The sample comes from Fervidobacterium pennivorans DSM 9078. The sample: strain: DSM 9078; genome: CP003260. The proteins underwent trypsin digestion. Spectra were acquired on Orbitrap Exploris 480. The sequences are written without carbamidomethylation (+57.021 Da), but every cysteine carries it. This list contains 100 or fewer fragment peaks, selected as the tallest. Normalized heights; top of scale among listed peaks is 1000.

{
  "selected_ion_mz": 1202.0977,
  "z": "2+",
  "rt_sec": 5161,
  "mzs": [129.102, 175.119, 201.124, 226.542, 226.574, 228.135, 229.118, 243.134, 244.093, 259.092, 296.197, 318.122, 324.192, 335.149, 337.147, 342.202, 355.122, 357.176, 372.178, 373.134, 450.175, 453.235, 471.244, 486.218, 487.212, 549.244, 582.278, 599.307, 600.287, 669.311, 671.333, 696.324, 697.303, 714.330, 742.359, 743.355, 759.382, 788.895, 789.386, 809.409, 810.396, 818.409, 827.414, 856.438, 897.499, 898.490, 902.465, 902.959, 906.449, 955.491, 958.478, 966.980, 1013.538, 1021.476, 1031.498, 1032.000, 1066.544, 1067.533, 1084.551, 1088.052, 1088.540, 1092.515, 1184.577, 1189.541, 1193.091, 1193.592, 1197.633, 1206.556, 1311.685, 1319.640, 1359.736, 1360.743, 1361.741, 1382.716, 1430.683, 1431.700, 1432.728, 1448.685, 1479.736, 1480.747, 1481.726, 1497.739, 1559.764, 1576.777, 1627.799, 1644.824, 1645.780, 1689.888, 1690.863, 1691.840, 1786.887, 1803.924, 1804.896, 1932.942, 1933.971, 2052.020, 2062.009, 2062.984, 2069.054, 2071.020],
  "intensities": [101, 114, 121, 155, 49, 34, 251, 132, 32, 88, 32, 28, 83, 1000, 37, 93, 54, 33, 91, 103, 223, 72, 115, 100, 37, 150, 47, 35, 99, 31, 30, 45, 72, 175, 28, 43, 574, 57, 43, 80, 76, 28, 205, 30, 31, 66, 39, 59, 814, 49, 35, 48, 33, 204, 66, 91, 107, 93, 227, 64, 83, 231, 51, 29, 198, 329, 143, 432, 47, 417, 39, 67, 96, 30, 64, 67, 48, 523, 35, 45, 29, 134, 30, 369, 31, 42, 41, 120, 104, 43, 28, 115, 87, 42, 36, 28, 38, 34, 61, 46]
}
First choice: EVIEENLKELNADFPIVDCR
Match probability: 99%
Not ruled out: none in contention
Calculated mass: 2402.1788 Da | Explained intensity: 80% | Backbone bonds with an ion: 17 of 19 | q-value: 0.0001 | Neutral mass: 2402.181 Da
Ions assigned: y1 175.119, a2 201.124, int NL 228.135, b2 229.118, int IE 243.134, int EN 244.093, int EE 259.092, y2-NH3 318.122, b3-H2O 324.192, y2 335.149, b3 342.202, int EEN-H2O 355.122, int ENL 357.176, int IEE 372.178, int EEN 373.134, y3 450.175, b4-H2O 453.235, b4 471.244, int IEEN 486.218, y4 549.244, b5-H2O 582.278, b5 600.287, b6-H2O 696.324, b6-NH3 697.303, b6 714.330, y6-NH3 742.359, y6 759.382, y13²⁺ 788.895, b7-H2O 809.409, b7 827.414, y7 906.449, y16²⁺ 966.980, y8 1021.476, y17²⁺ 1031.498, y17²⁺ 13C 1032.000, b9-H2O 1066.544, b9-NH3 1067.533, b9 1084.551, y9 1092.515, precursor-H2O²⁺ 1193.091, precursor-NH3²⁺ 1193.592, b10 1197.633, y10 1206.556, b11 1311.685, y11 1319.640, b12 1382.716, y12-H2O 1430.683, y12 1448.685, b13-H2O 1479.736, b13-H2O 13C 1480.747, b13 1497.739, y13-NH3 1559.764, y13 1576.777, b14 1644.824, y15-NH3 1786.887, y16 1932.942, b18-NH3 2052.020, b18 2069.054